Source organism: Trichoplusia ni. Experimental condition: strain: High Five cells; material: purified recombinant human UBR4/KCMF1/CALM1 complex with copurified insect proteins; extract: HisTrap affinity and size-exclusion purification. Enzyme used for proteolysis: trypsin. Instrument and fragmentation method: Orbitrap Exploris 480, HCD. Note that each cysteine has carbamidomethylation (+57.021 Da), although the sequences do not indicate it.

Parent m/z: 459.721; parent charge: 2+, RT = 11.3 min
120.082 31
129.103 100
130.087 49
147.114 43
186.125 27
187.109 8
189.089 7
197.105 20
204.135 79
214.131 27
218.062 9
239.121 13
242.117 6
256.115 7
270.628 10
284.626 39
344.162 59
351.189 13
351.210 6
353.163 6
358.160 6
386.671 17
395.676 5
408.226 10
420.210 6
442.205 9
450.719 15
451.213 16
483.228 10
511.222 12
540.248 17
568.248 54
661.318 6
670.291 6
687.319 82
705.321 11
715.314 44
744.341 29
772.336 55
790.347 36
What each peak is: y1 147.114, y2 204.135, y4 408.226, y6 705.321, y6 2+ 353.163, b2 214.131, b3 351.189, b4 511.222, b4 2+ 256.115, b5 568.248, b5 2+ 284.626, b6 715.314, b6 2+ 358.160, b7 772.336, b7 2+ 386.671, y1-H2O 129.103, y1-NH3 130.087, y2-H2O 186.125, y2-NH3 187.109, b2-NH3 197.105, a4 483.228, a5 540.248, a6 687.319, a7 744.341, prec-H2O 2+ 450.719, prec-NH3 2+ 451.213, internal CG 218.062, immonium F 120.082
Rank 1: GRHCGFGK
ID confidence: 99%
Close rivals: n/a
Chemical formula: C38H59N15O10S
Share of listed intensity explained: 83%
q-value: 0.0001
Source protein: Ribosomal protein L19 (LOC113496638, A0A7E5VTX2)
Protein positions: 73-80
Taxon: Trichoplusia ni
Neutral mass: 917.427 Da
Residues the ladder does not order: G1-R2